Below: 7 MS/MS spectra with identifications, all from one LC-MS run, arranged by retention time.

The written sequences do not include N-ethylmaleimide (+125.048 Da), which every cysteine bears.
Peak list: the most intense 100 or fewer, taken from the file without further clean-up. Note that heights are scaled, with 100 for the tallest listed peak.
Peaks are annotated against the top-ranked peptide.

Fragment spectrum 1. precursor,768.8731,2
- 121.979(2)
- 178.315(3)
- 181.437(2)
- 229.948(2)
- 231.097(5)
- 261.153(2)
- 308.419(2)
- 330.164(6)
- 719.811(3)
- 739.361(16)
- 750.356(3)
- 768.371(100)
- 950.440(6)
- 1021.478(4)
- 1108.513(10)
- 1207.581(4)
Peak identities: 950.440 -> y10 | 1021.478 -> y11 +A | 1108.513 -> y12 +S | 1207.581 -> y13 +V | 231.097 -> b2 +TE | 330.164 -> b3 +V
Peptide matches:
  TEVVSASSSPSSSPSK (0.90)
Elemental formula: C62H105N17O28
Precursor error: +0.1 ppm
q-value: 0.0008
Organism: Rhodotorula toruloides
Precursor neutral mass: 1535.732 Da

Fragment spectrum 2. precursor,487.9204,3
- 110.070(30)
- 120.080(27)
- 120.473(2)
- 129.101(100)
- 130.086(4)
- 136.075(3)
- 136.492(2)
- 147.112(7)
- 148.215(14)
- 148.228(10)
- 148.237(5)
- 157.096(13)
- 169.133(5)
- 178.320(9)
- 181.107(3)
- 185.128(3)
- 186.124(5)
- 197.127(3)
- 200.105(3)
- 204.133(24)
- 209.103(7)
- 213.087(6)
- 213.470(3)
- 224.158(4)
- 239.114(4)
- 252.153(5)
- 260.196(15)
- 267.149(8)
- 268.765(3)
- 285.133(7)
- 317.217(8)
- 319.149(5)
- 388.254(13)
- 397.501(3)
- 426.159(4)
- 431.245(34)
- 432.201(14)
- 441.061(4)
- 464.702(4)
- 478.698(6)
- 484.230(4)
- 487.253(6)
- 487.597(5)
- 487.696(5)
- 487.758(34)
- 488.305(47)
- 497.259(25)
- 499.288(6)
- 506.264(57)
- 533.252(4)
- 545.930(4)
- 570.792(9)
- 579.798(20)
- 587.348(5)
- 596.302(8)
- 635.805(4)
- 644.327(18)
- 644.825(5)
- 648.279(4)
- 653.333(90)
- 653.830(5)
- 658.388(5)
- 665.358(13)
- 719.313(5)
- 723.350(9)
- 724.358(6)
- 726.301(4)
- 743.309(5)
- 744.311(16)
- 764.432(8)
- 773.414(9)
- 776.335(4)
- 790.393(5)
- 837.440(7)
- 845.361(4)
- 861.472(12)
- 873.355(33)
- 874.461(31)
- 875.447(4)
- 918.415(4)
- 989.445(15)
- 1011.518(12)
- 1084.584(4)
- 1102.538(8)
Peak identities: 147.112 -> y1 +K | 204.133 -> y2 +G | 317.217 -> y3 +I | 388.254 -> y4 +A | 587.348 -> y6 +AQ | 658.388 -> y7 +A | 773.414 -> y8 +D | 874.461 -> y9 +T | 1011.518 -> y10 +H | 506.264 -> y10²⁺ | 579.798 -> y11²⁺ +F | 653.333 -> y12²⁺ +F | 157.096 -> b2 +GV | 130.086 -> y1-NH3 | 186.124 -> y2-H2O | 499.288 -> y5-NH3 | 497.259 -> y10-H2O²⁺ | 570.792 -> y11-H2O²⁺ | 644.327 -> y12-H2O²⁺ | 129.101 -> a2 | 185.128 -> AI internal | 239.114 -> HT internal | 285.133 -> FH internal | 432.201 -> FFH internal | 533.252 -> FFHT internal | 110.070 -> immonium H | 120.080 -> immonium F | 644.825 -> y12-H2O²⁺+i | 653.830 -> y12²⁺+i
Peptide matches:
  GVFFHTDAAQAIGK (0.99)
Elemental formula: C67H100N18O19
Precursor error: -1.3 ppm
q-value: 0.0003
Precursor neutral mass: 1460.739 Da

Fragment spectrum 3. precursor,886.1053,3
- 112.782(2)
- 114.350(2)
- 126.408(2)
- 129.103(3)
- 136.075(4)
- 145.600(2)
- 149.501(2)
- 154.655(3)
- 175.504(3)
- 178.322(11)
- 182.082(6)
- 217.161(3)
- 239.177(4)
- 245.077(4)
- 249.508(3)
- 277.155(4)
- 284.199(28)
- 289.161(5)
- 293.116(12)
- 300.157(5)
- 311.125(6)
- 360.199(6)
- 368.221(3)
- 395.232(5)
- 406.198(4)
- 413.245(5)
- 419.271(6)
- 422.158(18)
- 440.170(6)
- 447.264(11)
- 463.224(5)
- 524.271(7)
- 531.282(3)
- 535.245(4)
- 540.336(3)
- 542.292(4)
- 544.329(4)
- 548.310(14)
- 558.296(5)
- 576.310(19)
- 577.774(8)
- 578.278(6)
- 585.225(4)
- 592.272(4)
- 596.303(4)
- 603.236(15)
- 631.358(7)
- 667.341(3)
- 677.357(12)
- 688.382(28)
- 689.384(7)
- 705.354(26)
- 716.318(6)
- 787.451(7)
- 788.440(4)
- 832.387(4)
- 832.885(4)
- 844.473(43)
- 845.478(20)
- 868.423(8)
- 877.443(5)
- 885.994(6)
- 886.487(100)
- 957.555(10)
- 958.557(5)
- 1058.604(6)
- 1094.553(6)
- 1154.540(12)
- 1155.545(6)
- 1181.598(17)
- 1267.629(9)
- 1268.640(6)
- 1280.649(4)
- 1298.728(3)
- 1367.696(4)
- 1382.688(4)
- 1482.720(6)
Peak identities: 289.161 -> y3 +GGR | 360.199 -> y4 +A | 544.329 -> y6 +IA | 631.358 -> y7 +S | 688.382 -> y8 +G | 787.451 -> y9 +V | 844.473 -> y10 +G | 957.555 -> y11 +I | 1058.604 -> y12 +T | 1154.540 -> b11 | 577.774 -> b11²⁺ | 1267.629 -> b12 +I | 300.157 -> ADI internal | 578.278 -> b11²⁺+i | 689.384 -> y8+i | 845.478 -> y10+i | 958.557 -> y11+i | 1155.545 -> b11+i | 1268.640 -> b12+i
Peptide matches:
  KPALNADEEADIDESTIGVGSIAAGGR (0.90)
Elemental formula: C110H182N32O44
Precursor error: -1.8 ppm
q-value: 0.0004
Precursor neutral mass: 2655.294 Da

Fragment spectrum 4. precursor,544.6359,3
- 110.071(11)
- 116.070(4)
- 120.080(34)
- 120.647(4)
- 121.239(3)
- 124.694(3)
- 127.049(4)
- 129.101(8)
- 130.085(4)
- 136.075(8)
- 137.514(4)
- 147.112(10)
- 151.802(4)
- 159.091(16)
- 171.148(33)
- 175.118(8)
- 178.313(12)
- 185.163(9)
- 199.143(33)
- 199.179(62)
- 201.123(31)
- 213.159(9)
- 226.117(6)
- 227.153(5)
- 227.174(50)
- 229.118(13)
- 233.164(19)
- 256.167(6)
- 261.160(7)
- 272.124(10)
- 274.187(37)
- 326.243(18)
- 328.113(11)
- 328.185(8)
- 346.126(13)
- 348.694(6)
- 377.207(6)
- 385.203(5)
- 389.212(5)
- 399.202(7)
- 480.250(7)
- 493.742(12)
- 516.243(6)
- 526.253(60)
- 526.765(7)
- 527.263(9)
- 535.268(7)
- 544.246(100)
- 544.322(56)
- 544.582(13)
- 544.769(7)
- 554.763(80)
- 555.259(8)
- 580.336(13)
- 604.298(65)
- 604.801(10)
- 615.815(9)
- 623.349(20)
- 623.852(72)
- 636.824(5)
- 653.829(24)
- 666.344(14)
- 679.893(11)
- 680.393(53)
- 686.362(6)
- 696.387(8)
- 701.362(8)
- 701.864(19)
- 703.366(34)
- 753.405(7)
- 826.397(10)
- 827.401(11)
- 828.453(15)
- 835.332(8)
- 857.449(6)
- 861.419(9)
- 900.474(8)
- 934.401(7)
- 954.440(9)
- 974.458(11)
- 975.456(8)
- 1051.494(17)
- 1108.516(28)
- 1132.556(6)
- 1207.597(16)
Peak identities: 175.118 -> y1 +R | 274.187 -> y2 +V | 389.212 -> y3 +D | 954.440 -> y7 | 1051.494 -> y8 +P | 526.253 -> y8²⁺ | 1108.516 -> y9 +G | 554.763 -> y9²⁺ | 1207.597 -> y10 +V | 604.298 -> y10²⁺ | 653.829 -> y11²⁺ +V | 703.366 -> y12²⁺ +V | 227.174 -> b2 +LI | 326.243 -> b3 +V | 199.179 -> a2 | 171.148 -> VV-CO internal | 185.163 -> IV-CO internal | 199.143 -> VV internal | 201.123 -> SI internal | 213.159 -> IV internal | 256.167 -> VVG internal | 110.071 -> immonium H | 604.801 -> y10²⁺+i
Peptide matches:
  LIVVVGPCSIHDVR (0.99)
Elemental formula: C73H122N20O20S
Precursor error: -0.4 ppm
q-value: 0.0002
Precursor neutral mass: 1630.886 Da

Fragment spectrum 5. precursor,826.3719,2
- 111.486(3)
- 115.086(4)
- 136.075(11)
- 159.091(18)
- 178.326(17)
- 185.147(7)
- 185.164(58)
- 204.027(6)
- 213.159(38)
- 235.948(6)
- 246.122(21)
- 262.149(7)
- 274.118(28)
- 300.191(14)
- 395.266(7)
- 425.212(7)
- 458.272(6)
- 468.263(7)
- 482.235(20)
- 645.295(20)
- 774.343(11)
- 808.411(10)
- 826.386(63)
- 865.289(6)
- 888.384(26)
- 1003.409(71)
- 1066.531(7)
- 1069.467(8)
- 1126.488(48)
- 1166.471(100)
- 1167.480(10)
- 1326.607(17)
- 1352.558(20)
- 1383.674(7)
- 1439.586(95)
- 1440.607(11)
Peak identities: 262.149 -> y2 +SR | 425.212 -> y3 +Y | 482.235 -> y4 +G | 645.295 -> y5 +Y | 774.343 -> y6 +E | 888.384 -> y7 +N | 1003.409 -> y8 +D | 1166.471 -> y9 +Y | 1352.558 -> y10 +W | 1439.586 -> y11 +S | 213.159 -> b2 +LV | 300.191 -> b3 +S | 468.263 -> b4-H2O | 185.164 -> a2 | 246.122 -> SW-CO internal | 274.118 -> SW internal | 136.075 -> immonium Y | 159.091 -> immonium W | 1167.480 -> y9+i
Peptide matches:
  LVSWYDNEYGYSR (0.99)
Elemental formula: C76H102N18O24
Precursor error: -1.3 ppm
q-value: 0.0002
Organism: Rhodotorula toruloides
Precursor neutral mass: 1650.729 Da

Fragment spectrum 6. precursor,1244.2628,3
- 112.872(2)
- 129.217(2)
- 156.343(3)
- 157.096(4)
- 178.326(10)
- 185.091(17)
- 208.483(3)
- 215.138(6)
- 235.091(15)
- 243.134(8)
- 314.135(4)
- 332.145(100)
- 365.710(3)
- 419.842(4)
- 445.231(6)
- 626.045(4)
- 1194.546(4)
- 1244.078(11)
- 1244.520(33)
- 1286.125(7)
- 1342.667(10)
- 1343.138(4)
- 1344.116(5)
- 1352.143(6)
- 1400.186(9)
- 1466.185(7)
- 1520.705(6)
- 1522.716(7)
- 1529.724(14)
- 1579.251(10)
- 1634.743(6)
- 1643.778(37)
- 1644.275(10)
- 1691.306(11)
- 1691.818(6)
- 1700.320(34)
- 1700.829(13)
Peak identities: 235.091 -> y2 +SE | 332.145 -> y3 +P | 445.231 -> y4 +I | 1466.185 -> y27²⁺ | 243.134 -> b2 +EI | 1286.125 -> b24²⁺ | 1342.667 -> b25²⁺ +I | 1400.186 -> b26²⁺ +D | 1529.724 -> b29²⁺ +SGD | 1579.251 -> b30²⁺ +V | 1643.778 -> b31²⁺ +E | 1700.320 -> b32²⁺ +I | 314.135 -> y3-H2O | 1520.705 -> b29-H2O²⁺ | 1691.306 -> b32-H2O²⁺ | 215.138 -> a2 | 157.096 -> VG internal | 185.091 -> PS internal | 1644.275 -> b31²⁺+i | 1691.818 -> b32-H2O²⁺+i | 1700.829 -> b32²⁺+i
Peptide matches:
  EILGTAQSVGCTVDGRPPHDVIEAIDSGDVEIPSE (0.90)
Elemental formula: C158H252N42O60S
Precursor error: -0.4 ppm
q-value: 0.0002
Precursor neutral mass: 3729.767 Da

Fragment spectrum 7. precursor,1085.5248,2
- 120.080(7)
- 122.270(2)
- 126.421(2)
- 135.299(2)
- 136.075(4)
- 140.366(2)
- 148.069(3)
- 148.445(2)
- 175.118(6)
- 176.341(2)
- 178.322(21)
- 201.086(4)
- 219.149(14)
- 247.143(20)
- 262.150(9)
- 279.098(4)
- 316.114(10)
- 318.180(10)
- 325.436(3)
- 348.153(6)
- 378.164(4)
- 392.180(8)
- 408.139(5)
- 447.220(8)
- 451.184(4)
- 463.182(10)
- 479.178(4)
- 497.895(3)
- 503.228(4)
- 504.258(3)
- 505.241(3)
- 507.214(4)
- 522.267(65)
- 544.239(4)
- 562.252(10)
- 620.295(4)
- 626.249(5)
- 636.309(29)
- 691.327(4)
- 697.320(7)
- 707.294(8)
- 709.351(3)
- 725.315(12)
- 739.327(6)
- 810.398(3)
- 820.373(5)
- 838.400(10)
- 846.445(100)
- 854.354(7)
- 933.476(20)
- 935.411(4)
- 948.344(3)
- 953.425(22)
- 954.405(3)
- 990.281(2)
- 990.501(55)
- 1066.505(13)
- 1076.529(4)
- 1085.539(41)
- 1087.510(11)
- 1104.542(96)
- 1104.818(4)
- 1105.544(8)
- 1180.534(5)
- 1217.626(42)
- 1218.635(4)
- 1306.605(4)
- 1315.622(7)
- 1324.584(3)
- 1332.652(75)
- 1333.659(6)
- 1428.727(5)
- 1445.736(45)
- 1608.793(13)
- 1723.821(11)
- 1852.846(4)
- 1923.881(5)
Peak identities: 175.118 -> y1 +R | 262.150 -> y2 +S | 522.267 -> y4 +PY | 636.309 -> y5 +N | 846.445 -> y7 +PI | 933.476 -> y8 +S | 990.501 -> y9 +G | 1104.542 -> y10 +N | 1217.626 -> y11 +I | 1332.652 -> y12 +D | 1445.736 -> y13 +L | 1608.793 -> y14 +Y | 1723.821 -> y15 +D | 1852.846 -> y16 +E | 1923.881 -> y17 +A | 247.143 -> b2 +VF | 318.180 -> b3 +A | 447.220 -> b4 +E | 562.252 -> b5 +D | 725.315 -> b6 +Y | 838.400 -> b7 +L | 953.425 -> b8 +D | 1066.505 -> b9 +I | 1180.534 -> b10 +N | 1324.584 -> b12 +GS | 504.258 -> y4-H2O | 505.241 -> y4-NH3 | 1087.510 -> y10-NH3 | 1315.622 -> y12-NH3 | 1428.727 -> y13-NH3 | 544.239 -> b5-H2O | 707.294 -> b6-H2O | 820.373 -> b7-H2O | 935.411 -> b8-H2O | 1306.605 -> b12-H2O | 219.149 -> a2 | 697.320 -> a6 | 810.398 -> a7 | 1076.529 -> p-H2O²⁺ | 201.086 -> AE internal | 279.098 -> DY internal | 316.114 -> AED internal | 348.153 -> FAE internal | 392.180 -> DYL internal | 408.139 -> EDY internal | 463.182 -> FAED internal | 479.178 -> AEDY internal | 120.080 -> immonium F | 136.075 -> immonium Y | 1105.544 -> y10+i | 1218.635 -> y11+i | 1333.659 -> y12+i
Peptide matches:
  VFAEDYLDINGSPINPYSR (0.99)
Elemental formula: C98H144N24O32
Precursor error: -1.3 ppm
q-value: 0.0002
Precursor neutral mass: 2169.035 Da

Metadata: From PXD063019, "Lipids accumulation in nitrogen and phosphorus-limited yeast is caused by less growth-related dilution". The study covers Yarrowia lipolytica and Rhodotorula toruloides. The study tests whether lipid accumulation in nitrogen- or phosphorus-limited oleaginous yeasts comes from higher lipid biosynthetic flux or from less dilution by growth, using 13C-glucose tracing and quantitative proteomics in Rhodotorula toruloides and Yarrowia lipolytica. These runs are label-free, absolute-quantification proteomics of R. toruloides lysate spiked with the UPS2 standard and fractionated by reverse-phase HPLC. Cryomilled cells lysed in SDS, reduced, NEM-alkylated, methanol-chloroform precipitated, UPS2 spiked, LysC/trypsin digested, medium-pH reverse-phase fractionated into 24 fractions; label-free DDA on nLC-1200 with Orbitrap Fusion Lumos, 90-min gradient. The sample: strain: IFO0880; material: cells; method: label-free data-dependent acquisition, Orbitrap Fusion Lumos. The protein sample was treated with trypsin for digestion. How were the ions fragmented? By HCD.